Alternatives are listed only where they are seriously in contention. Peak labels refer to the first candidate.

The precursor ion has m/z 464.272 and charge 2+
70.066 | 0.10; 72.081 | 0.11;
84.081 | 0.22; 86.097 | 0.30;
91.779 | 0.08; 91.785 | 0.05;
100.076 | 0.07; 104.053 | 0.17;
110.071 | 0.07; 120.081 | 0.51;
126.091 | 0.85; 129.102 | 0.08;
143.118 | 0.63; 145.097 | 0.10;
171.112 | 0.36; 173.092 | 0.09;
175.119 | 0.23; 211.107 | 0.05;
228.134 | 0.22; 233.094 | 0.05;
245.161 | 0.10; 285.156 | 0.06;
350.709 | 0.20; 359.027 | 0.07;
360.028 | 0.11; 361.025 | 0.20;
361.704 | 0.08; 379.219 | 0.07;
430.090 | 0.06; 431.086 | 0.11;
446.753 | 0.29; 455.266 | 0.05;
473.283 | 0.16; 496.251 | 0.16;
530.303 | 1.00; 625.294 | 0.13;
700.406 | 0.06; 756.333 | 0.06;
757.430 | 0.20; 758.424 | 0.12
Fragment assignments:
mz,ion
175.12,y1+ +R
473.28,y5+
530.30,y6+ +G
700.41,y8+ +AV
350.71,y8++
228.13,b3+ +VGA
129.10,a2+
285.16,int(AVGG)
72.08,imm V
86.10,imm L/I
Proposed peptides:
- VGAAVGGAGLR 0.35
- VAGAVGGAGLR 0.20
- other 0.45
Observed mass: 926.529 Da

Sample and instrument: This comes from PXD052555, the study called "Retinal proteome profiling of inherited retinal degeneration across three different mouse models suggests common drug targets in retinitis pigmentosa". The sample is from Mus musculus. Digest: trypsin. The instrument was Q Exactive, and the fragmentation method was HCD.